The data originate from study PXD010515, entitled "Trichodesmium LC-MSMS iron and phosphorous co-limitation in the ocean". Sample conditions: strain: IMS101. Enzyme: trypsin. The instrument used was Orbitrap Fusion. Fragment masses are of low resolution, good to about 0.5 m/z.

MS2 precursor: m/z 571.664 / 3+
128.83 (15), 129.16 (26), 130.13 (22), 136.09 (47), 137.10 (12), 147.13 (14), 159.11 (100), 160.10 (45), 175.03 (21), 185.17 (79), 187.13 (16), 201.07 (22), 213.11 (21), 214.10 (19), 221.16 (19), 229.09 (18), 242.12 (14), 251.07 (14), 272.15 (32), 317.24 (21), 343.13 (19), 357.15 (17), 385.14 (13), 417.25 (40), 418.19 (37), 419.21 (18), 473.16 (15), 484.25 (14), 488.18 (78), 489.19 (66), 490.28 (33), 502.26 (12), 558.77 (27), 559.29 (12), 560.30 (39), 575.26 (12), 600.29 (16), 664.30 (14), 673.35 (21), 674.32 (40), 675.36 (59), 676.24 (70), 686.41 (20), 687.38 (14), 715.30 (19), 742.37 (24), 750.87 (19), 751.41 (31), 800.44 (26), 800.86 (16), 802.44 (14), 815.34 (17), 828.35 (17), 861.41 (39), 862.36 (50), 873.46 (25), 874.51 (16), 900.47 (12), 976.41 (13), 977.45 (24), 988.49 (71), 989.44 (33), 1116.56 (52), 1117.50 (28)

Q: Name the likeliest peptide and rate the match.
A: IVEAAIKDAELSGVGLK
Confidence: confident

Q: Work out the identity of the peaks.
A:
- 129.16: y1-H2O
- 147.13: y1
- 159.11: y3++
- 185.17: a2
- 213.11: b2
- 242.12: y2-H2O
- 317.24: y3
- 473.16: y5
- 484.25: b5
- 558.77: y11++
- 560.30: y6
- 673.35: y7
- 686.41: y14++
- 751.41: y15++
- 800.44: y16++
- 802.44: y8
- 873.46: y9
- 874.51: y9 isotope
- 988.49: y10
- 989.44: y10 isotope
- 1116.56: y11
- 1117.50: y11 isotope

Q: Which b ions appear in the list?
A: b2 and b5.